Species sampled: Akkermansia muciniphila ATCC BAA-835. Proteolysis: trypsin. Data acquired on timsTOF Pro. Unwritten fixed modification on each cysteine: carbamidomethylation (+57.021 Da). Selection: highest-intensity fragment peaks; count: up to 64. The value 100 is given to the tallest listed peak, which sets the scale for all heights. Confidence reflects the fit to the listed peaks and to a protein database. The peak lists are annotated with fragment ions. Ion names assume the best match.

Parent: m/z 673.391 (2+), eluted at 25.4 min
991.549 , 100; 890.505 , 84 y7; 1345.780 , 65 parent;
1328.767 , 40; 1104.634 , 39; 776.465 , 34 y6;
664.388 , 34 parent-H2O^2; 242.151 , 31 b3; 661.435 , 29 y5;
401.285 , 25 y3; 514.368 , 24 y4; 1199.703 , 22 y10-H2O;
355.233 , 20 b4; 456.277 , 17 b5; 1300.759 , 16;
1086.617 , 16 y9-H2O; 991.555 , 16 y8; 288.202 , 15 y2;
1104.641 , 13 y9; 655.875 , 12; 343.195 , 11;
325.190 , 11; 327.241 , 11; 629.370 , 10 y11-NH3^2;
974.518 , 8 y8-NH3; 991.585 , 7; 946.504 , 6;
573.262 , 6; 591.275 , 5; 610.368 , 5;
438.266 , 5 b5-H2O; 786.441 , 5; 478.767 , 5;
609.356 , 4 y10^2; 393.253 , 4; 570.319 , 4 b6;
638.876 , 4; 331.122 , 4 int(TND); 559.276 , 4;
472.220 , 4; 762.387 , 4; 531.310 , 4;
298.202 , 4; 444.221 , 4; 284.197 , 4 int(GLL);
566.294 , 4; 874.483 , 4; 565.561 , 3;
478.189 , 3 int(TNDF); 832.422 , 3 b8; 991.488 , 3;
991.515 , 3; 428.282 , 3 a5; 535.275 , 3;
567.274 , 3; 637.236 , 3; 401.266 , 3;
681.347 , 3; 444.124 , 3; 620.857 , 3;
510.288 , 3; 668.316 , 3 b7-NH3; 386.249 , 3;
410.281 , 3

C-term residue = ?
It is arginine (R).

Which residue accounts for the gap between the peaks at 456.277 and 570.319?
Taking the difference yields 114.042, in agreement with asparagine (N), residue mass 114.043.

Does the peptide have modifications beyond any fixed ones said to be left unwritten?
No, none.

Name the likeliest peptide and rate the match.
AGLLTNDFLLLR 99%

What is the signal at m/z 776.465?
It is y6 at m/z 776.465: the last 6 residues (DFLLLR), charge 1+.

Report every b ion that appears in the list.
b3, b4, b5, b6 and b8.

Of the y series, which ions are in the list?
y2, y3, y4, y5, y6, y7, y8, y9 and y10.